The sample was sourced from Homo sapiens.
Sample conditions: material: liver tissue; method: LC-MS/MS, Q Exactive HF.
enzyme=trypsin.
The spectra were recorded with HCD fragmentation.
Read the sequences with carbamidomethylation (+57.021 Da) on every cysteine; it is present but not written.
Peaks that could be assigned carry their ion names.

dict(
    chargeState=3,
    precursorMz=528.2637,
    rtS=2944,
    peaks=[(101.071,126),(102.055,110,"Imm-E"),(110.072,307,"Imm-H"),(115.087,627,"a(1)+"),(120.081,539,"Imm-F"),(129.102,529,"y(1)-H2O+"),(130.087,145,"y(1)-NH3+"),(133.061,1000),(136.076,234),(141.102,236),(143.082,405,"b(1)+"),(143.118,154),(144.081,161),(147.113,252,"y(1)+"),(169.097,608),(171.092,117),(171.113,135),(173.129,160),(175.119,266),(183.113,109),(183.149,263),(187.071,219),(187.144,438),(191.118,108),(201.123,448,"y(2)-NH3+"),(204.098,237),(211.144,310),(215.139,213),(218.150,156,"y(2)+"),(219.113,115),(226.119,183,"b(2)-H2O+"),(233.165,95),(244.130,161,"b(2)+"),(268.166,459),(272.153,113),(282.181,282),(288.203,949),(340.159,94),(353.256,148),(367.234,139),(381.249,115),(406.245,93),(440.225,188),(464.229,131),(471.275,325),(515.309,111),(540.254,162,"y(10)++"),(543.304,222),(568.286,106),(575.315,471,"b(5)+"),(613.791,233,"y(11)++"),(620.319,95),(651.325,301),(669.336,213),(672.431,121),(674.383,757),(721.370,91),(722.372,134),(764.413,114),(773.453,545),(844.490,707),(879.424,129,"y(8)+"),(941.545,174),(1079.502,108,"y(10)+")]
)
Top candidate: (carb)-VTIFAEGCHGHLAK, 99%
PTMs: carbamylation on the N-terminus
Calculated mass: 1581.7722 Da
Mass error: -1.8 ppm
Intensity explained: 29%
Backbone bonds with an ion: 8 of 13
Observed mass: 1581.769 Da
Order not fixed by the main ion series: G7-L12